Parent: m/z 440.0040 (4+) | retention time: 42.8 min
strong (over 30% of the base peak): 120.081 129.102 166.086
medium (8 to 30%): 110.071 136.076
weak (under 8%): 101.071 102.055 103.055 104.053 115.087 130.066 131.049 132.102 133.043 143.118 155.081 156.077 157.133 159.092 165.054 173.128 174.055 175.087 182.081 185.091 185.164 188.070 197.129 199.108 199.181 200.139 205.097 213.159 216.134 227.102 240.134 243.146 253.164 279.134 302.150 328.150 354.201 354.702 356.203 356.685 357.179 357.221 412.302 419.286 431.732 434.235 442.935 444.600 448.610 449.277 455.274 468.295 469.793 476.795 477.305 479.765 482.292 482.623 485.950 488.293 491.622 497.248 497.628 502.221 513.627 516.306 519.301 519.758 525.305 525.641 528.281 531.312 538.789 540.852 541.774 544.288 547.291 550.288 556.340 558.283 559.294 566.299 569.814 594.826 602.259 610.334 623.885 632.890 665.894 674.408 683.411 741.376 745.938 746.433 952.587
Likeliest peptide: KIRKPTLDKPSPETF, probability 80%
Observed mass: 1755.987 Da
Peak identities: 102.06 is Imm-E | 120.08 is Imm-F | 166.09 is y1 | 328.15 is int. PET | 419.29 is b7++ | 468.30 is b8-NH3++ | 476.80 is b8++ | 497.63 is b13+++ | 531.31 is b14+++ | 540.85 is b9++ | 623.89 is b11-H2O++ | 632.89 is b11++ | 745.94 is b13++ | 746.43 is b13++ isotope | 952.59 is b8

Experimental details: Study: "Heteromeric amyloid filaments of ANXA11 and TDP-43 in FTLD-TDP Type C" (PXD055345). The sample derives from Homo sapiens. The sample: material: prefrontal cortex, sarkosyl-insoluble filament extract; clinical group: FTLD-TDP type C; extract: sarkosyl-insoluble, chymotrypsin digest; fraction: 4. Protein digestion was performed with chymotrypsin. For these measurements the instrument was Q Exactive Plus and fragmentation was done by HCD.